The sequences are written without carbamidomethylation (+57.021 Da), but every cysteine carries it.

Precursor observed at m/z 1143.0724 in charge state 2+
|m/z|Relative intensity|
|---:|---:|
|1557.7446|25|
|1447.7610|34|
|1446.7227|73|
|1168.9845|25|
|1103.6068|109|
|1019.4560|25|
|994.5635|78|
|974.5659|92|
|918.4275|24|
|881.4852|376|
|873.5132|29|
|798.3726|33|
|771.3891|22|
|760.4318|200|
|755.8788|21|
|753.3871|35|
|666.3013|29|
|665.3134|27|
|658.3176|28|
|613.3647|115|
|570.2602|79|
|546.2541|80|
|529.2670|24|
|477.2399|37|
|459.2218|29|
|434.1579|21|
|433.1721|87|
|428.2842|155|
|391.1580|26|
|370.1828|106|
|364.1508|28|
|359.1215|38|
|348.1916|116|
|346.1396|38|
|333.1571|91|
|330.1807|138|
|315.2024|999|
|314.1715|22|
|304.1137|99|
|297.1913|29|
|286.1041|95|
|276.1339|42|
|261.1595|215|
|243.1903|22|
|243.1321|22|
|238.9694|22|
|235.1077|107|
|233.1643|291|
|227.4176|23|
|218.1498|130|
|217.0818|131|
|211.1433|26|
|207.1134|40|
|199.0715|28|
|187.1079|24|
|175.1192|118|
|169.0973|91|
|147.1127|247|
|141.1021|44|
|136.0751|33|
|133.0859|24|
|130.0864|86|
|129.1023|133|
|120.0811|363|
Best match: LFSESFQDDLETIFNALPAK [very high, 99%]
Precursor error: +1.7 ppm
Intensity explained: 75%
Bond coverage: 11 of 19
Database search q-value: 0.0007
Order taken from the database: L1-F2, E4-L10, N15-A16
Assigned peaks: 147.11 y1, 218.15 y2, 315.20 y3, 428.28 y4, 613.36 y6, 760.43 y7, 873.51 y8, 974.57 y9, 1103.61 y10, 261.16 b2, 348.19 b3, 129.10 y1-H2O, 130.09 y1-NH3, 297.19 y3-H2O, 330.18 b3-H2O, 459.22 b4-H2O, 546.25 b5-H2O, 233.16 a2, 141.10 PA-CO internal, 169.10 PA internal, 199.07 SE-H2O internal, 207.11 FS-CO internal, 211.14 LP internal, 217.08 SE internal, 235.11 FS internal, 243.13 LE internal, 276.13 FQ internal, 286.10 SES-H2O internal, 304.11 SES internal, 333.16 FNA internal, 346.14 FSE-H2O internal, 359.12 QDD internal, 364.15 FSE internal, 391.16 FQD internal, 120.08 immonium F

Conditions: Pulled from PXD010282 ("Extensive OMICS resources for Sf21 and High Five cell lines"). Species in the dataset: Spodoptera frugiperda and Trichoplusia ni. Sample conditions: strain: Sf21; material: cells; extract: tryptic peptides, high pH reversed-phase prefractionated; method: MaxQuant Andromeda peak list, HCD FTMS. Protein cleavage by trypsin. The peak lists were processed by MaxQuant, which moves fragments of known charge to their 1+ m/z.